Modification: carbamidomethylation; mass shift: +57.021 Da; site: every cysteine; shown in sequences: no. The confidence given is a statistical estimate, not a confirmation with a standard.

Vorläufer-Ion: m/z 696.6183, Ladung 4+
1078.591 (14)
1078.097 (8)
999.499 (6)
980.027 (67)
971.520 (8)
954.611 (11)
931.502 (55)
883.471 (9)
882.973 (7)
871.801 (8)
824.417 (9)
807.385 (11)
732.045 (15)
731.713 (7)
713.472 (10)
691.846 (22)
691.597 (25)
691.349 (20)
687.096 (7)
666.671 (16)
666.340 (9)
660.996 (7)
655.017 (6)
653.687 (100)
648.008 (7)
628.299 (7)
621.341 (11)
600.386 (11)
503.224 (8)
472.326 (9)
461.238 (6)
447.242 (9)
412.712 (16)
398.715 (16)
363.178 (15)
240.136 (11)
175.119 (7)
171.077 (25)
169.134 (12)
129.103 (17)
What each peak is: [(175.119, "y1 +R"), (472.326, "y4 +LAL"), (600.386, "y5 +Q"), (713.472, "y6 +L"), (954.611, "y8 +LQ"), (882.973, "y15++"), (931.502, "y16++ +P"), (621.341, "y16+++"), (980.027, "y17++ +P"), (653.687, "y17+++"), (1078.097, "y19++ +PV"), (971.520, "y17-NH3++"), (807.385, "b7-H2O"), (883.471, "y15++ 13C"), (1078.591, "y19++ 13C")]
What it could be:
- [+42.0106]-EEAEKPVPPASHRDEDLQLQLALR - 90%
Formula: C120H195N35O41; Monoisotopic mass: 2782.4250 Da; Mass error: +6.9 ppm; Explained intensity: 52%; Bonds covered: 9 of 23; Measured neutral mass: 2782.444 Da

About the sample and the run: Species sampled: Homo sapiens. The peptides result from digestion with trypsin. Fragmentation was done with HCD.